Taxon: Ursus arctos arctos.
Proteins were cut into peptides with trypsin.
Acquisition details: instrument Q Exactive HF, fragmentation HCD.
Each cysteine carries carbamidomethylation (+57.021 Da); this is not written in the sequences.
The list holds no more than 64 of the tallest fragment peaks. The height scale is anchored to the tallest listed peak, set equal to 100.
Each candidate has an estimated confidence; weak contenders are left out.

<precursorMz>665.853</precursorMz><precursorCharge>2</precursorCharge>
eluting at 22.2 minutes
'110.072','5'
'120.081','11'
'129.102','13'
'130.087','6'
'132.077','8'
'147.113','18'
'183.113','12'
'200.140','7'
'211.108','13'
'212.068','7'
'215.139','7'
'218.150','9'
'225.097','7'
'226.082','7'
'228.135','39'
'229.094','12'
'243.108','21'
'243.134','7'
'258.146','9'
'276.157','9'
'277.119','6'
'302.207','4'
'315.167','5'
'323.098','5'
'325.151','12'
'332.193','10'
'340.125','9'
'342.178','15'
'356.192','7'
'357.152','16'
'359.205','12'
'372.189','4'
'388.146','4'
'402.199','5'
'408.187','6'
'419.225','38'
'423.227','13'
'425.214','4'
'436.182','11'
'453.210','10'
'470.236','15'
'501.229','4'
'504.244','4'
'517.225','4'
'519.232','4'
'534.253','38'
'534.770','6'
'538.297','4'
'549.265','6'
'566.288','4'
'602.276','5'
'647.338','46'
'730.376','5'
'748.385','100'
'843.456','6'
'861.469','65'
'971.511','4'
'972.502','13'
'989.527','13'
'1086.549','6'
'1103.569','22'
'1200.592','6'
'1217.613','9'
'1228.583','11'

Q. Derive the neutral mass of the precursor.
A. 1329.691 Da [(m/z − 1.00728) × 2].

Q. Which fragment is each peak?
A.
mz,ion
129.102,y1-H2O
130.087,y1-NH3
147.113,y1
200.140,a2
211.108,b2-NH3
215.139,internal-LT
218.150,y2
228.135,b2
229.094,internal-NN
243.108,internal-NQ
315.167,y3-NH3
325.151,b3-NH3
332.193,y3
342.178,b3
356.192,internal-NQL
357.152,internal-NNQ
388.146,internal-DSNA
402.199,y4-NH3
419.225,y4
453.210,b4-NH3
470.236,b4
517.225,y5-NH3
534.253,y5
566.288,b5-NH3
647.338,y6
730.376,y7-H2O
748.385,y7
843.456,y8-H2O
861.469,y8
971.511,y9-H2O
972.502,y9-NH3
989.527,y9
1086.549,y10-NH3
1103.569,y10
1200.592,y11-NH3
1217.613,y11

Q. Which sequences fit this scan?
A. INNQLTLDSNAK
How sure: 99%
Alternatives: none in contention

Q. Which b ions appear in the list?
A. b2, b3 and b4.

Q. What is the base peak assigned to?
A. The peak at m/z 748.385 is the ion y7, which here means the last 7 residues (TLDSNAK), charge 1+.

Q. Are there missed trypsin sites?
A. No missed sites.

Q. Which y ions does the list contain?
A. y1, y2, y3, y4, y5, y6, y7, y8, y9, y10 and y11.